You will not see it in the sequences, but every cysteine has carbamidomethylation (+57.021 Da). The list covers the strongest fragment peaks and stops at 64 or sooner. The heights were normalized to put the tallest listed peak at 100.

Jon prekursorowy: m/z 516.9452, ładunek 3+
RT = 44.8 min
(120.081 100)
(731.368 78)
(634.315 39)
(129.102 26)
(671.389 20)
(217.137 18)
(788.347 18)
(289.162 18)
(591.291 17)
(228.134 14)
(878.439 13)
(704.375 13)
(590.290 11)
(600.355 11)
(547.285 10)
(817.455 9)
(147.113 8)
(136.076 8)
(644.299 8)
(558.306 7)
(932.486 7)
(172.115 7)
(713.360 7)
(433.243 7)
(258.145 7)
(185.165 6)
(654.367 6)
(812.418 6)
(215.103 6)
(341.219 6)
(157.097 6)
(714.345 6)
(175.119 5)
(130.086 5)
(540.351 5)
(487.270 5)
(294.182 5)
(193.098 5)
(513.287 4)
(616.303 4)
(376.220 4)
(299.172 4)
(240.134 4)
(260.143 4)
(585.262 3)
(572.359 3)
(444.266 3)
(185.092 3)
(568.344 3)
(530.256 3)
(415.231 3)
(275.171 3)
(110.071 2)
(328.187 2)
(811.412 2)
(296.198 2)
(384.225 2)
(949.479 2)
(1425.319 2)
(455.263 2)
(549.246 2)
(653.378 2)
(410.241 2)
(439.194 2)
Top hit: MKLNIAFPSNGTQK (confidence 99%)
Modified residues: none
Formula: C68H113N19O20S
Error: +0.5 ppm
Cleavages seen: 11 of 13
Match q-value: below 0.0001
Taxon: Schistosoma mansoni
Stretches of unproven order: M1-K2, L3-N4
Assigned peaks: 120.081 imm(F) | 731.368 y7 | 634.315 y6 | 129.102 y1-H2O | 671.389 b6 | 228.134 internal LN | 878.439 y8 | 600.355 b5 | 547.285 y5 | 147.113 y1 | 713.360 y7-H2O | 433.243 y4 | 258.145 y2-NH3 | 654.367 b6-NH3 | 341.219 internal LNI | 157.097 internal PS-CO | 714.345 y7-NH3 | 130.086 y1-NH3 | 487.270 b4 | 616.303 y6-H2O | 376.220 y3 | 299.172 internal NIA | 260.143 b2 | 585.262 internal PSNGTQ | 572.359 a5 | 185.092 internal PS | 530.256 y5-NH3 | 415.231 y4-H2O | 275.171 y2 | 949.479 y9 | 653.378 b6-H2O

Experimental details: The sample was taken from Schistosoma mansoni. Sample conditions: material: esophageal fragment; time: adult, 45 days after mouse infection. Digestion enzyme: trypsin.